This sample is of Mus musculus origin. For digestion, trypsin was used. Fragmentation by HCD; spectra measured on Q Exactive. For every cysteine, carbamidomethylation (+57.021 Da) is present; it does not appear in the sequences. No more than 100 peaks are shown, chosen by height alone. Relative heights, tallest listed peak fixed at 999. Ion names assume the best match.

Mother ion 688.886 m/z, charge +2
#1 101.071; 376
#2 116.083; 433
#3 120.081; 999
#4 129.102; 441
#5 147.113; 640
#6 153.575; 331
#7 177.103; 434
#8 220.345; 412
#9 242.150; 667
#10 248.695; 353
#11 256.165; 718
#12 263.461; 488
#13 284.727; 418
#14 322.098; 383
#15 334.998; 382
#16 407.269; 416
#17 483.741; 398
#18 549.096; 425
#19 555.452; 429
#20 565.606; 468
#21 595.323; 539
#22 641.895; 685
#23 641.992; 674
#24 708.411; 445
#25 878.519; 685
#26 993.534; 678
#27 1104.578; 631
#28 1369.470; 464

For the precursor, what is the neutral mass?
From (m/z − 1.00728) × 2 we get 1375.757 Da.

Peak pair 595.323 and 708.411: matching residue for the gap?
The two peaks differ by 113.088; this matches leucine or isoleucine (L/I), residue mass 113.084.

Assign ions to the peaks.
147.113 (y1) | 407.269 (y3) | 595.323 (y5) | 708.411 (y6) | 878.519 (y8) | 993.534 (y9) | 256.165 (b3) | 129.102 (y1-H2O) | 1104.578 (y10-NH3) | 101.071 (imm Q) | 120.081 (imm F)

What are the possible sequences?
AAIQDGLLGMFLK 99%

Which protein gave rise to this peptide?
ER membrane protein complex subunit 1 (Emc1, Q8C7X2), residues 478 to 490.

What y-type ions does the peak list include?
y1, y3, y5, y6, y8 and y9.